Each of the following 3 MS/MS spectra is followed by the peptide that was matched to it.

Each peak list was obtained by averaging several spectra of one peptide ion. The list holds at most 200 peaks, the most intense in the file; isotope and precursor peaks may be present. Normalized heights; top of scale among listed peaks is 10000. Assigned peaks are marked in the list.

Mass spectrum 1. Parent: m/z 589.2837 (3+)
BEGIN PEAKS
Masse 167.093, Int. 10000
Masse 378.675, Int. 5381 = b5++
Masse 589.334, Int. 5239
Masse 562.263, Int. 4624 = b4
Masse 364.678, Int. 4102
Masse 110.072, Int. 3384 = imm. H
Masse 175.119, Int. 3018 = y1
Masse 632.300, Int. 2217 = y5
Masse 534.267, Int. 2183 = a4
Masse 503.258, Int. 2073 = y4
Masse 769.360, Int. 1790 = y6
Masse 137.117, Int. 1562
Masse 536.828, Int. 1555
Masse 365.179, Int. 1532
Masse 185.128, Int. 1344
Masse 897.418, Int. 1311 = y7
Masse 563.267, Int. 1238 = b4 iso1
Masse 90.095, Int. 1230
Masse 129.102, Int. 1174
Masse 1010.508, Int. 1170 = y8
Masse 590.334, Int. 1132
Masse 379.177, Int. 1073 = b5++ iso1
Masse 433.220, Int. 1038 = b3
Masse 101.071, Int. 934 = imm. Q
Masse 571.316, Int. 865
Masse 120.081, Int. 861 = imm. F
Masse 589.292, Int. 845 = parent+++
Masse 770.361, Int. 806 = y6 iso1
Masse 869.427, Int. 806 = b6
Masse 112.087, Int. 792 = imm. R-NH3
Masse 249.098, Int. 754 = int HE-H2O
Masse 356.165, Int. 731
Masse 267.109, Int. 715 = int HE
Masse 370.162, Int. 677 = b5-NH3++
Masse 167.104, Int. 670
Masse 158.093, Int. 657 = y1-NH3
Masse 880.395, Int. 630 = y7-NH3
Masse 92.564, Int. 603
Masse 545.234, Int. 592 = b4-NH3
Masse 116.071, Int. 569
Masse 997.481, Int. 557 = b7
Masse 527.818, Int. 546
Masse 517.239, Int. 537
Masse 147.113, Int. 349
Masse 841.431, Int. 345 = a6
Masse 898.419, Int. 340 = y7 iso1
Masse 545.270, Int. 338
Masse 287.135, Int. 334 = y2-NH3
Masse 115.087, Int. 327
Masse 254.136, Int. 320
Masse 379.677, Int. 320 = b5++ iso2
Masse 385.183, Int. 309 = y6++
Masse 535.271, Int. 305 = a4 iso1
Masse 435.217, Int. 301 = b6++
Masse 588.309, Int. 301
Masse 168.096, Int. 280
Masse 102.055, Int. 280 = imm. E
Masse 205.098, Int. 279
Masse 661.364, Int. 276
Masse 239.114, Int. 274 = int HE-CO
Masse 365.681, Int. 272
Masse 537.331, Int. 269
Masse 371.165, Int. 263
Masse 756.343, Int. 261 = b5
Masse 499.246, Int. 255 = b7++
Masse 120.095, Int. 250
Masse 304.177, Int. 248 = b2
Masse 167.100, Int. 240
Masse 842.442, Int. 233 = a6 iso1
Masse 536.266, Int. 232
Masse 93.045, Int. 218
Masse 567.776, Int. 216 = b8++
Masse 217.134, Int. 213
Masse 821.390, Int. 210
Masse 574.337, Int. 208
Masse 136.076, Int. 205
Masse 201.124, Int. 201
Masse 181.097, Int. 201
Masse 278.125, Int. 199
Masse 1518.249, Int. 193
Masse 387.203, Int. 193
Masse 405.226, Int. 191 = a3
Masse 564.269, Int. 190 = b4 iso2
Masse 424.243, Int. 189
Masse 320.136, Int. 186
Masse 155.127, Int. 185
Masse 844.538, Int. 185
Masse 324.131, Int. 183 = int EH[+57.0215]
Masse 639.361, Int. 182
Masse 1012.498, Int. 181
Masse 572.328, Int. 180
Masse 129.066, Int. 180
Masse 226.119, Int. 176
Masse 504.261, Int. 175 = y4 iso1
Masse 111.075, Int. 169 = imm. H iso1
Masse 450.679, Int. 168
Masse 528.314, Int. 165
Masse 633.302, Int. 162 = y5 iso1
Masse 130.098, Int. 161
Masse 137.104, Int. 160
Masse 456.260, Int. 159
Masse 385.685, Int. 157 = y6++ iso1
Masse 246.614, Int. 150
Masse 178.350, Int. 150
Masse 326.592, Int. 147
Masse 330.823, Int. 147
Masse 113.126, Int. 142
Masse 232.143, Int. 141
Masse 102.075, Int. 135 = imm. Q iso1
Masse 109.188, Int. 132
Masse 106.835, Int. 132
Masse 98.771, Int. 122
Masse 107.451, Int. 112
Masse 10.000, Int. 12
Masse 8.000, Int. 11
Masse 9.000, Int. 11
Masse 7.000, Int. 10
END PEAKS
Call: RFEEH[+57.0215]LQHEAQER [99%]

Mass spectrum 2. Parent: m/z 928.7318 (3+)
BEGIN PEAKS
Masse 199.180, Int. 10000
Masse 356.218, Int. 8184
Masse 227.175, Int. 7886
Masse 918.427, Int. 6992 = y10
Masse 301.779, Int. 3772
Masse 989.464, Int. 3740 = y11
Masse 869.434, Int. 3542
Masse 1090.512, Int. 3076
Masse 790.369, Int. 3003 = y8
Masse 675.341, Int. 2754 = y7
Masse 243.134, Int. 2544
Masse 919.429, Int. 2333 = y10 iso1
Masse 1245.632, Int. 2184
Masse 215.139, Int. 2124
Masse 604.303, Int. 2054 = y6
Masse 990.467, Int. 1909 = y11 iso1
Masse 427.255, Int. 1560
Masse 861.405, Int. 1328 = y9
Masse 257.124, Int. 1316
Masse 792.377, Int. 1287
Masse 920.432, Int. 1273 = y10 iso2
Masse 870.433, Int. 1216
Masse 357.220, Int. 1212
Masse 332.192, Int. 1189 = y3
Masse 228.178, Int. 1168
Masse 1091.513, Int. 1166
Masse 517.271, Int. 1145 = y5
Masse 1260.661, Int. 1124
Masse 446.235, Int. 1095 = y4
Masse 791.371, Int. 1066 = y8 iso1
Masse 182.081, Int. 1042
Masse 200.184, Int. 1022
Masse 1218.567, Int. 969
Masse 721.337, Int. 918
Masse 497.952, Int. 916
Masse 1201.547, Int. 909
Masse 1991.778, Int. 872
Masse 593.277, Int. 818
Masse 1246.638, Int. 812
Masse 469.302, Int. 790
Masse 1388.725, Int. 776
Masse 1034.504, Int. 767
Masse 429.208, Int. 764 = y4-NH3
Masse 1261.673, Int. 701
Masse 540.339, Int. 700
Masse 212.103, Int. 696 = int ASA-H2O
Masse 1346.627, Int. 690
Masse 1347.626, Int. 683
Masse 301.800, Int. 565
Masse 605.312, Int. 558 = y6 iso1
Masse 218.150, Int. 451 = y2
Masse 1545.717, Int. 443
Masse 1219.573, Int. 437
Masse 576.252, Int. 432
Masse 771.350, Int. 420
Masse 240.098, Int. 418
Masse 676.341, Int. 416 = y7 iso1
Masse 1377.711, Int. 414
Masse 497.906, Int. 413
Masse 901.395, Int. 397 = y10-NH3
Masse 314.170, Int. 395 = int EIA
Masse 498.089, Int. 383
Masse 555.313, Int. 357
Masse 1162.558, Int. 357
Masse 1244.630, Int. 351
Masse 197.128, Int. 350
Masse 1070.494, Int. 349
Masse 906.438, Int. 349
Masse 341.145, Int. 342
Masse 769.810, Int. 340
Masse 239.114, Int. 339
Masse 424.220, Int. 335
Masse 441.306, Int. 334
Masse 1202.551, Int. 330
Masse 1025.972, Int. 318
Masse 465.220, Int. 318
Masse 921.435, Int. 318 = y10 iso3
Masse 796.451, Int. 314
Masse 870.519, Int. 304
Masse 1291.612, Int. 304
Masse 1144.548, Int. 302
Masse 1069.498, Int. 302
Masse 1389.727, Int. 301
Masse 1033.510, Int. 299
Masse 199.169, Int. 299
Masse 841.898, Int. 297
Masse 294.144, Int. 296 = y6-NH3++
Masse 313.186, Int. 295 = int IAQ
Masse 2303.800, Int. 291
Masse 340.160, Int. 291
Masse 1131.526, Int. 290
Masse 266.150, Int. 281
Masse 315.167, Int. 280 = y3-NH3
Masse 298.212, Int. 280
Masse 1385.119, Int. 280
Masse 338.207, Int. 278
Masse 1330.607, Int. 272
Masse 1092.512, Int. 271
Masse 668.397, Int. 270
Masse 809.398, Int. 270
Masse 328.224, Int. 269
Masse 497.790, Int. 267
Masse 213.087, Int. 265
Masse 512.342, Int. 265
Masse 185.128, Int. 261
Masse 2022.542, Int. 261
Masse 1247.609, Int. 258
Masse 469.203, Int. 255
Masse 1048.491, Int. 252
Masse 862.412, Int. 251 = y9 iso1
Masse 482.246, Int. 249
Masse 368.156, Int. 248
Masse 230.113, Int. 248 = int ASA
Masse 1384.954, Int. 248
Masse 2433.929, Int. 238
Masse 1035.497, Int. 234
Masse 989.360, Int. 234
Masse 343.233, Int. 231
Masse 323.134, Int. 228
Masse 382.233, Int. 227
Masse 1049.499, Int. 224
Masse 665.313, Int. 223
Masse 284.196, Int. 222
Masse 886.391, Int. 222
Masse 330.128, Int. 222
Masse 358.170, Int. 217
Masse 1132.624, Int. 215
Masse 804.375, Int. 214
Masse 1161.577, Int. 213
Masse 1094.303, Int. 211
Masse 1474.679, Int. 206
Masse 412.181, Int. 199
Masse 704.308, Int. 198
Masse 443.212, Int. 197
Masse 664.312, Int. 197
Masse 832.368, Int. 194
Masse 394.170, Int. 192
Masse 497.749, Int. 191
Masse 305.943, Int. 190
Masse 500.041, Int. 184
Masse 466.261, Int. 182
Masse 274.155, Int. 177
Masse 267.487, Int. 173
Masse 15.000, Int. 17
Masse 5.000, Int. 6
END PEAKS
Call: LMEIAQQQH[+79.9663]AQQQT[+79.9663]AGADASANNAK [90%]

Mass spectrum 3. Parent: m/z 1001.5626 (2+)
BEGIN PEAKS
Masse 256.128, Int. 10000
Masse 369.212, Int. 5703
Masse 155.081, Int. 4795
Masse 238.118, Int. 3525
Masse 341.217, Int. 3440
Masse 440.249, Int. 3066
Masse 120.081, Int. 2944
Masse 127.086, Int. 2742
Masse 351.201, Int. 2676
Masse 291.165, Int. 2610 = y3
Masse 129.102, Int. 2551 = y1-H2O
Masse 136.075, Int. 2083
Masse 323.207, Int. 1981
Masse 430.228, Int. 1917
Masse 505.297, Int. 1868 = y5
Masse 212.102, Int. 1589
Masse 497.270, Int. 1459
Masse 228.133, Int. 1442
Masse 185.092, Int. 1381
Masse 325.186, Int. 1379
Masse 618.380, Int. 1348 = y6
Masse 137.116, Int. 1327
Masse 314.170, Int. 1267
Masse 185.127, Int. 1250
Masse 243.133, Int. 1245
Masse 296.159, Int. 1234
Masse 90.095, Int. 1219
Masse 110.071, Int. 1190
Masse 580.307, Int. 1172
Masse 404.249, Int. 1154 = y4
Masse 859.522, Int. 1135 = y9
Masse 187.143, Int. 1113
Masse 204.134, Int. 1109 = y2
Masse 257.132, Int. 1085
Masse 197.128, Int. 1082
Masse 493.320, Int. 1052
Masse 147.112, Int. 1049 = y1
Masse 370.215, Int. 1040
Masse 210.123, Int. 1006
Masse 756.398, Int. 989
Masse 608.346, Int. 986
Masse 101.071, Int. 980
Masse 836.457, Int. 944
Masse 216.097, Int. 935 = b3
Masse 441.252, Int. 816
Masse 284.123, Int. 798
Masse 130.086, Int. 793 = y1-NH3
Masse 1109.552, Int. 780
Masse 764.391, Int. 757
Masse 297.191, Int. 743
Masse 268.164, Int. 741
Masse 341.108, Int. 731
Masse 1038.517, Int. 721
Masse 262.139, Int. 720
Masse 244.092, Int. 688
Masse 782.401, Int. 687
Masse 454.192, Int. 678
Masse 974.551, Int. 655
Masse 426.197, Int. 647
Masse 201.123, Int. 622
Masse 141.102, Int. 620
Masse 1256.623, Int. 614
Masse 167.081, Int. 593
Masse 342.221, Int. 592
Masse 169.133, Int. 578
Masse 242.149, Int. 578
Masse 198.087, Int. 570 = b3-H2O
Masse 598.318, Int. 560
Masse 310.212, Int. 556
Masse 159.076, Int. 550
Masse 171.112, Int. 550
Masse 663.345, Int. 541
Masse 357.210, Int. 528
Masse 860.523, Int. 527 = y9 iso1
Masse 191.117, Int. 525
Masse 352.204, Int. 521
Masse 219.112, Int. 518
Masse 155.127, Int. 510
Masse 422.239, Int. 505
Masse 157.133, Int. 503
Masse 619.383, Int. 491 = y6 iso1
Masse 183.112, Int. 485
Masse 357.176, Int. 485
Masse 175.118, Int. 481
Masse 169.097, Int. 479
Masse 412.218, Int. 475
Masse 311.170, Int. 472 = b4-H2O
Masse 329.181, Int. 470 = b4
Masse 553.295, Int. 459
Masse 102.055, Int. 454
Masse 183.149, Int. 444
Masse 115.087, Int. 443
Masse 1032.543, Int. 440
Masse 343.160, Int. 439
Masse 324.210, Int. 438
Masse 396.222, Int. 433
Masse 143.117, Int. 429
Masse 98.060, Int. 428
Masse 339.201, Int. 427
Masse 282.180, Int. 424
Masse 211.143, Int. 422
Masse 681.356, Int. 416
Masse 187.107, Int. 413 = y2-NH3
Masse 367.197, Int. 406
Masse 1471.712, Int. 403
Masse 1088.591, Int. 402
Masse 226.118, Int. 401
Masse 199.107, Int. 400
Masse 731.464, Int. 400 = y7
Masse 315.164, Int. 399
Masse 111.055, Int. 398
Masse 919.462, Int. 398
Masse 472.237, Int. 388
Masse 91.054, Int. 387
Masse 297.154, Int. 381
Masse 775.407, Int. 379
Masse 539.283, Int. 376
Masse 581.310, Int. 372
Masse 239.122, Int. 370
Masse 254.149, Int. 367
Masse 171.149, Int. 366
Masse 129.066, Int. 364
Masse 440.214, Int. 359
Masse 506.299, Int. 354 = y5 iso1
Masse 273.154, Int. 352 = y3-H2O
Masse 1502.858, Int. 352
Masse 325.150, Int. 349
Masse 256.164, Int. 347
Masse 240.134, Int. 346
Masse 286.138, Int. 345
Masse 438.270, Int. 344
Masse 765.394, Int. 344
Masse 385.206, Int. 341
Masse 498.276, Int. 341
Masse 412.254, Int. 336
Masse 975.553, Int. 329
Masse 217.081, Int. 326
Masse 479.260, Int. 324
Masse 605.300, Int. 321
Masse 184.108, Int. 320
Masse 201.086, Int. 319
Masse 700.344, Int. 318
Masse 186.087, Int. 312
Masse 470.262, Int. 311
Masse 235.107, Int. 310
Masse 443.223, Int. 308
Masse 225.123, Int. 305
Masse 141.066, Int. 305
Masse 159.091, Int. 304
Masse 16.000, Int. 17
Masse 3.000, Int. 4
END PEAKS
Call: GGTLA[+42.0470]GTTTLNNGAILTLSGK [90%]

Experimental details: Derived from Escherichia coli. Method used for fragmentation: HCD.